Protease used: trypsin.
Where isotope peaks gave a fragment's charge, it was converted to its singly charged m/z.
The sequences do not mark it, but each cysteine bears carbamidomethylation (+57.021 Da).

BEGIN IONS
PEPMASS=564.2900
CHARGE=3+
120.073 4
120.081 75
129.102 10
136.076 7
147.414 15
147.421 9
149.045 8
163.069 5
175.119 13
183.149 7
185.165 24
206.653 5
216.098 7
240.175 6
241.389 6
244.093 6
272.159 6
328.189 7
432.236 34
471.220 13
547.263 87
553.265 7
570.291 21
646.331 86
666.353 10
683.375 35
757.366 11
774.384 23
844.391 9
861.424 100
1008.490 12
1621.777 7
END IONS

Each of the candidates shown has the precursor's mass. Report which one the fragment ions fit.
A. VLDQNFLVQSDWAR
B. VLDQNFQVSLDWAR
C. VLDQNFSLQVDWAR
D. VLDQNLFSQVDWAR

D (VLDQNLFSQVDWAR). b and y ions that find a matching peak: 6 for A, 5 for B, 7 for C and 10 for D.

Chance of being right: 0.99
Matched peaks: 175.119 = y1 +R, 432.236 = y3 +WA, 547.263 = y4 +D, 646.331 = y5 +V, 774.384 = y6 +Q, 861.424 = y7 +S, 1008.490 = y8 +F, 328.189 = b3 +VLD, 570.291 = b5 +QN, 683.375 = b6 +L, 757.366 = y6-17, 844.391 = y7-17, 553.265 = b5-17, 666.353 = b6-17, 185.165 = a2, 216.098 = internal SQ, 244.093 = internal DQ, 471.220 = internal LDQN, 120.081 = F immonium